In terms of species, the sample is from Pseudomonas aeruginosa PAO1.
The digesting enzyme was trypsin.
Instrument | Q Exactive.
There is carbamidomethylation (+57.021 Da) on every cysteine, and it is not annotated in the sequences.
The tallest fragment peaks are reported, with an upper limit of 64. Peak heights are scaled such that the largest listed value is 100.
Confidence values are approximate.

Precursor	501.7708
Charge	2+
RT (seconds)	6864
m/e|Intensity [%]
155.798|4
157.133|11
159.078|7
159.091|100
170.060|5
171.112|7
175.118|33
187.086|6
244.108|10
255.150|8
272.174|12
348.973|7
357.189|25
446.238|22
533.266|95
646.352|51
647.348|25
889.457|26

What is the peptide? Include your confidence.
LGWLSAAER, 99%

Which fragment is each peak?
| m/z | ion |
|---|---|
| 175.118 | y1 |
| 446.238 | y4 |
| 533.266 | y5 |
| 646.352 | y6 |
| 889.457 | y8 |
| 171.112 | b2 |
| 357.189 | b3 |
| 244.108 | int(GW) |
| 159.091 | imm. W |

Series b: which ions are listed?
b2 and b3.

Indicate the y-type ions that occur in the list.
y1, y4, y5, y6 and y8.

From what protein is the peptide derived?
3-dehydroquinate synthase (aroB, P34002), residues 280 to 288.